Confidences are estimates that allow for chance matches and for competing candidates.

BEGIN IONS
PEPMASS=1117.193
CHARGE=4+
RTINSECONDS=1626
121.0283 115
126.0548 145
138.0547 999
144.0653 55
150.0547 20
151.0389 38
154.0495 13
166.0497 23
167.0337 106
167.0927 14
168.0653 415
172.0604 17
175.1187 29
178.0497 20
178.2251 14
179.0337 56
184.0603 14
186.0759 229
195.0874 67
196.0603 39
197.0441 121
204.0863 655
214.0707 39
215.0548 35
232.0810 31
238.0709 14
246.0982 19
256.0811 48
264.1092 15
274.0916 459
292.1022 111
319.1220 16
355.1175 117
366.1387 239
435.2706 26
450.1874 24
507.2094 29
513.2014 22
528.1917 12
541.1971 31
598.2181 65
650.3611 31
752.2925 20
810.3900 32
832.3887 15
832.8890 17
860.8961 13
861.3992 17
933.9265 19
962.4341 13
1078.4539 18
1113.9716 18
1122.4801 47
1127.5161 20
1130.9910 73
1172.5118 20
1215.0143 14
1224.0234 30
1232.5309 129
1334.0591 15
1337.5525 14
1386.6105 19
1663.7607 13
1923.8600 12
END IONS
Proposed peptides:
* GHC[Carbamidomethyl]WGPGPTQC[Carbamidomethyl]VN[Glycan:HexNAc4Hex5NeuAc2]C[Carbamidomethyl]SQFLR (0.90)
PTMs: carbamidomethylation on C3, carbamidomethylation on C11, an N-glycan of composition HexNAc4Hex5NeuAc2 on N13 and carbamidomethylation on C14
Monoisotopic mass: 4464.7449 Da
Explained intensity: 76%
Taxon: Homo sapiens
Order not fixed by the main ion series: G1-H2, P6-G7, P8-Q10, C11-V12, S15-Q16, F17-L18
Identified fragments: 138.0547 (HexNAc fragment oxonium), 204.0863 (HexNAc oxonium), 274.0916 (NeuAc-H2O oxonium), 168.0653 (HexNAc-2H2O oxonium), 366.1387 (HexHexNAc oxonium), 186.0759 (HexNAc-H2O oxonium), 1232.5309 (Y1(2+)), 355.1175 (b3), 292.1022 (NeuAc oxonium), 1130.9910 (Y0(2+)), 195.0874 (b2), 598.2181 (b5), 144.0653 (HexNAc fragment oxonium), 810.3900 (y6), 541.1971 (b4), 650.3611 (y5), 175.1187 (y1), 435.2706 (y3), 513.2014 (a4), 752.2925 (b7), 1078.4539 (b10), 832.8890 (y14(2+)+i), 861.3992 (y15(2+)+i), 832.3887 (y14(2+)), 1334.0591 (Y2(2+)), 167.0927 (a2), 1337.5525 (b12), 1663.7607 (y14), 860.8961 (y15(2+)), 528.1917 (Hex2HexNAc oxonium)

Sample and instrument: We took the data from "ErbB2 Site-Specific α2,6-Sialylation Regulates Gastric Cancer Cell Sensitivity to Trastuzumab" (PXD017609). Derived from Homo sapiens. Sample details: material: ErbB2 immunoprecipitate, gel band. Protein digestion was performed with trypsin. Instrument: Orbitrap Fusion (fragmentation by HCD).